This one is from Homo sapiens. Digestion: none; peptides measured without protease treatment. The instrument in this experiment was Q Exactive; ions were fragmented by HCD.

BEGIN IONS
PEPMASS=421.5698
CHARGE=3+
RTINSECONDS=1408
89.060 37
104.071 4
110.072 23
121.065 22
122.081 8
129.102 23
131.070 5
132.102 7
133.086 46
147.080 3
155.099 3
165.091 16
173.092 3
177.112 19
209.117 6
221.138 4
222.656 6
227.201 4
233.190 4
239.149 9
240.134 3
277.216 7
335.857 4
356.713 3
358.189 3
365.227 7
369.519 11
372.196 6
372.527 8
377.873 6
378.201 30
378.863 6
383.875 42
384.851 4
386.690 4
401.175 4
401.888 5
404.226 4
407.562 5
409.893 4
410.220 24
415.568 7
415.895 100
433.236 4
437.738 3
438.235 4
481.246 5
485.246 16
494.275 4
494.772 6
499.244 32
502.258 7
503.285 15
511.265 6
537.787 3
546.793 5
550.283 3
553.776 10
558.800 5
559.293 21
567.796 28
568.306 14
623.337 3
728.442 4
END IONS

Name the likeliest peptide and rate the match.
KEFERERRL [high]

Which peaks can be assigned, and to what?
[(121.065, "b2-NH3 2+"), (132.102, "y1"), (222.656, "y3 2+"), (240.134, "b2-H2O"), (335.857, "y7 3+"), (356.713, "y5-NH3 2+"), (365.227, "y5 2+"), (415.568, "precursor-H2O 3+"), (415.895, "precursor-NH3 3+"), (494.275, "y7-H2O 2+"), (494.772, "y7-NH3 2+"), (503.285, "y7 2+"), (558.800, "y8-H2O 2+"), (559.293, "y8-NH3 2+")]